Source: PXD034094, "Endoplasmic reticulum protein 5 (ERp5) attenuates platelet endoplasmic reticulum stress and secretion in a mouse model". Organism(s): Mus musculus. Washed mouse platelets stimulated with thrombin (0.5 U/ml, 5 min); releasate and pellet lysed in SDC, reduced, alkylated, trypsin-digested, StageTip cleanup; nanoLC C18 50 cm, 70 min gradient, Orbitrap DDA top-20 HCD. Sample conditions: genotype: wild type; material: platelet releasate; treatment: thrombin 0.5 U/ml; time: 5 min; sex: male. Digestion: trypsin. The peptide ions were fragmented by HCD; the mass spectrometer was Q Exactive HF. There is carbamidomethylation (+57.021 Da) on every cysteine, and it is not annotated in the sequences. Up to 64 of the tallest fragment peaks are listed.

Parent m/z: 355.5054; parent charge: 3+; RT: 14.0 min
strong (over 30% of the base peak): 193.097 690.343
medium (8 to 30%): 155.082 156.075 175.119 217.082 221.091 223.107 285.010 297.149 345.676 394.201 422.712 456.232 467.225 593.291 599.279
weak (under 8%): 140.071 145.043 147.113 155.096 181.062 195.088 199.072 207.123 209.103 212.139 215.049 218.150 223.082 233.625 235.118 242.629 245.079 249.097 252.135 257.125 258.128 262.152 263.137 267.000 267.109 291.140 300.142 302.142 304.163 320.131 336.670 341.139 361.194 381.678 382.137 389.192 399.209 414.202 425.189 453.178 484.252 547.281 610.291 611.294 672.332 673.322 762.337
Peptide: GYGPPHGHSR (confidence 99%)
Modified residues: none
Error: -0.4 ppm
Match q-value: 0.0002
Protein match: Histidine-rich glycoprotein (Hrg, Q9ESB3)
Protein positions: 430-439
Protein's organism: Mus musculus
Order taken from the database: G1-Y2
Explained peaks:
175.119: y1
262.152: y2
399.209: y3
456.232: y4
593.291: y5
297.149: y5 2+
690.343: y6
345.676: y6 2+
394.201: y7 2+
263.137: y7 3+
422.712: y8 2+
221.091: b2
672.332: y6-H2O
673.322: y6-NH3
336.670: y6-H2O 2+
414.202: y8-NH3 2+
193.097: a2
155.082: internal GP
195.088: internal HG
207.123: internal PH-CO
235.118: internal PH
252.135: internal GPP
389.192: internal GPPH